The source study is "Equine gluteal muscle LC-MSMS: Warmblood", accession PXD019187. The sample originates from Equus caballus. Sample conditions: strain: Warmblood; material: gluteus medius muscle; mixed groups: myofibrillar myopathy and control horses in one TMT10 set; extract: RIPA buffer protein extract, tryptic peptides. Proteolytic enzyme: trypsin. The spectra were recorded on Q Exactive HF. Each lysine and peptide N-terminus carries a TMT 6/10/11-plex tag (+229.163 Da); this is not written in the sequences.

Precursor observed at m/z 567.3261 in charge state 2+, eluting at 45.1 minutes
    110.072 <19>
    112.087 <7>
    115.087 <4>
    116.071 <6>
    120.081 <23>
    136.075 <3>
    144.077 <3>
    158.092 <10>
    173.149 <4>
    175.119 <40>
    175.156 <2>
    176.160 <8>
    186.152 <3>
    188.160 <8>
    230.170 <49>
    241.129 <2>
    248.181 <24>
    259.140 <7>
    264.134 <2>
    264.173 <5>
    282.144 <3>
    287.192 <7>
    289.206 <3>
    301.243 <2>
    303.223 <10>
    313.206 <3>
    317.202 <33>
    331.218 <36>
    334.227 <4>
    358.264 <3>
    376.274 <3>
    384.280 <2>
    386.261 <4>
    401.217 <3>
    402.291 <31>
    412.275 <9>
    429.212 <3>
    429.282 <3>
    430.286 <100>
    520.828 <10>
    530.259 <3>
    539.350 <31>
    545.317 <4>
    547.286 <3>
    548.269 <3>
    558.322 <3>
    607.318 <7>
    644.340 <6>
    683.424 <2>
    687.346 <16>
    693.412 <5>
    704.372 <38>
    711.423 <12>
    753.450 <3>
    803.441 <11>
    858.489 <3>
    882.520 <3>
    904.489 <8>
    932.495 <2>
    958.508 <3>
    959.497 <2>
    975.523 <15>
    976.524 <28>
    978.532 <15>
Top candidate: TVPPSFTR
Confidence: very strong
Chemical formula: C49[13C]4H85N12[15N]O14; Theoretical neutral mass: 1132.6443 Da; Backbone bonds with an ion: 6 of 7; From protein: Titin (TTN, A0A5F5PKC5); Position in protein: 5656-5663; Observed mass: 1132.638 Da; Order taken from the database: P4-S5
Peaks accounted for:
| m/z | ion |
|---|---|
| 112.087 | R-NH3 immonium |
| 120.081 | F immonium |
| 158.092 | y1-NH3 |
| 175.119 | y1 |
| 230.170 | intact tag |
| 259.140 | y2-NH3 |
| 264.134 | PPS-H2O internal |
| 282.144 | PPS internal |
| 303.223 | a1 |
| 331.218 | b1 |
| 402.291 | a2 |
| 412.275 | b2-H2O |
| 429.212 | PPSF internal |
| 430.286 | b2 |
| 530.259 | PPSFT internal |
| 558.322 | p-H2O²⁺ |
| 607.318 | y5 |
| 683.424 | a5 |
| 687.346 | y6-NH3 |
| 693.412 | b5-H2O |
| 704.372 | y6 |
| 711.423 | b5 |
| 803.441 | y7 |
| 858.489 | b6 |